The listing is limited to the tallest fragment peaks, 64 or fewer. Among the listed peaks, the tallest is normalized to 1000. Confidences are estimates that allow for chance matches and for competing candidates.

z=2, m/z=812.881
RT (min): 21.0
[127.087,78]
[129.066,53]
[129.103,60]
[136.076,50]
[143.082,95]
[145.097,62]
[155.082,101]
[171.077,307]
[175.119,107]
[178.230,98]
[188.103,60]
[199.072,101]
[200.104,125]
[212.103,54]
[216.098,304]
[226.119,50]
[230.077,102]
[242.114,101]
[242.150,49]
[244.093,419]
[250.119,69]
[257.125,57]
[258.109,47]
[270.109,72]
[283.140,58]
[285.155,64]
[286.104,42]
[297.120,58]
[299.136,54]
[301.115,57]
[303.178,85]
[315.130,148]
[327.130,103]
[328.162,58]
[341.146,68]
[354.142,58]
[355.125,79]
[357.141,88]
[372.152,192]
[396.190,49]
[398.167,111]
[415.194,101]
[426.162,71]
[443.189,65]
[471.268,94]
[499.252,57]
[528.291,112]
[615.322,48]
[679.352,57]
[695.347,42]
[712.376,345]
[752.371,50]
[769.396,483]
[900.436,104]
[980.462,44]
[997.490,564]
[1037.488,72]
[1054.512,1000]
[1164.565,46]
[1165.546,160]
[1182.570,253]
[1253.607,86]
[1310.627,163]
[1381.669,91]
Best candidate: (+57.02)-GEAGAQGPMGPSGPAGAR
Confidence in the match: 45%
Alternative assignments: GE(+57.02)AGAQGPMGPSGPAGAR (confidence 20%)
The doubt is over which residue is modified.
Neutral mass: 1623.747 Da
Ion assignments for the first candidate: int(GP-CO) = 127.087, int(AG) = 129.066, int(GP) = 155.082, y1 = 175.119, int(AQ) = 200.104, a2 = 216.098, int(GPA) = 226.119, int(GPS) = 242.114, b2 = 244.093, int(GAQ) = 257.125, int(EAG) = 258.109, int(QGP) = 283.140, b3-H2O = 297.120, int(GPSG) = 299.136, y3 = 303.178, b3 = 315.130, int(AGAQ) = 328.162, b4-H2O = 354.142, b4 = 372.152, a5 = 415.194, b5 = 443.189, y5 = 471.268, y11++ = 499.252, y6 = 528.291, y7 = 615.322, y8-NH3 = 695.347, y8 = 712.376, y9-NH3 = 752.371, y9 = 769.396, y10 = 900.436, y11-NH3 = 980.462, y11 = 997.490, y12-NH3 = 1037.488, y12 = 1054.512, y13-H2O = 1164.565, y13-NH3 = 1165.546, y13 = 1182.570, y14 = 1253.607, y15 = 1310.627, y16 = 1381.669

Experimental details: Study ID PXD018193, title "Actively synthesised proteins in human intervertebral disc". The biological source of the sample is Homo sapiens. Cleavage enzyme: trypsin. These are HCD spectra acquired on Orbitrap Fusion Lumos.